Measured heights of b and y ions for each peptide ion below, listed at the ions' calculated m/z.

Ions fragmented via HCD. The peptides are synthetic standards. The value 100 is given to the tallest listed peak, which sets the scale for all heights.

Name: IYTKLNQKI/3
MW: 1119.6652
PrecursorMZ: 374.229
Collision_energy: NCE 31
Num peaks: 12
132.102 58 y1
260.197 82 y2
277.155 9 b2
372.242 50 y6++
388.255 19 y3
422.766 54 y7++
502.298 75 y4
504.298 33 y8++
506.297 28 b4
615.382 100 y5
743.477 97 y6
844.525 45 y7

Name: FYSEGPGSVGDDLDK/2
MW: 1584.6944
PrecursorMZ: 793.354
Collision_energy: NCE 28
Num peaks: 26
147.113 6 y1
262.140 13 y2
311.139 55 b2
375.224 9 y3
398.171 26 b3
490.251 14 y4
501.741 22 y10++
527.214 5 b4
530.251 32 y11++
584.235 6 b5
594.773 3 y12++
605.278 6 y5
638.289 18 y13++
662.299 54 y6
719.820 9 y14++
738.309 1 b7
761.368 26 y7
825.341 3 b8
848.400 19 y8
905.421 17 y9
924.410 3 b9
1002.474 94 y10
1059.495 100 y11
1188.538 25 y12
1275.570 77 y13
1438.633 3 y14

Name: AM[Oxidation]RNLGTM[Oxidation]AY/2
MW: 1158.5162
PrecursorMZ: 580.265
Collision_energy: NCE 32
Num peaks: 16
182.081 100 y1
219.080 21 b2
253.118 60 y2
375.181 11 b3
380.692 23 b7++
400.154 18 y3
454.210 26 b8++
489.224 25 b4
489.728 10 b9++
501.201 6 y4
602.308 40 b5
659.329 38 b6
760.377 73 b7
907.412 46 b8
941.451 11 y8
978.450 25 b9

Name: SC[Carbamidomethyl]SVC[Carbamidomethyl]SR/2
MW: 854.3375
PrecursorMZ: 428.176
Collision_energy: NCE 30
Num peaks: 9
175.119 11 y1
248.070 19 b2
262.151 6 y2
335.102 3 b3
384.660 6 y6++
422.182 26 y3
521.250 21 y4
608.282 100 y5
768.313 2 y6

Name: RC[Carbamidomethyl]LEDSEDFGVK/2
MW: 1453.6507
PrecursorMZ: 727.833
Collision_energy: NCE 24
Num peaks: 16
147.113 42 y1
246.181 12 y2
303.203 21 y3
450.271 89 y4
559.266 8 b4
565.298 7 y5
576.735 5 b9++
605.246 15 b10++
674.293 35 b5
781.373 23 y7
890.367 15 b7
1005.394 100 b8
1152.463 14 b9
1209.484 40 b10
1298.557 6 y11
1308.552 42 b11

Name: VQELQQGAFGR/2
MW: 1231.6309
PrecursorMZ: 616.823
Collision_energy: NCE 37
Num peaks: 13
175.119 17 y1
228.134 96 b2
232.140 22 y2
357.177 51 b3
379.209 22 y3
450.246 12 y4
470.261 4 b4
507.267 70 y5
635.326 56 y6
763.385 61 y7
876.469 60 y8
1005.511 100 y9
1133.570 4 y10

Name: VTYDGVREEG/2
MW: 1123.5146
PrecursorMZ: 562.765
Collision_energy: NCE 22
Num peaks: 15
201.123 51 b2
364.187 1 b3
462.707 32 y8++
479.214 9 b4
490.226 12 y4
513.230 13 y9++
525.249 18 b9++
589.294 5 y5
635.304 3 b6
646.315 24 y6
761.342 35 y7
791.405 3 b7
920.447 3 b8
924.406 100 y8
1025.453 24 y9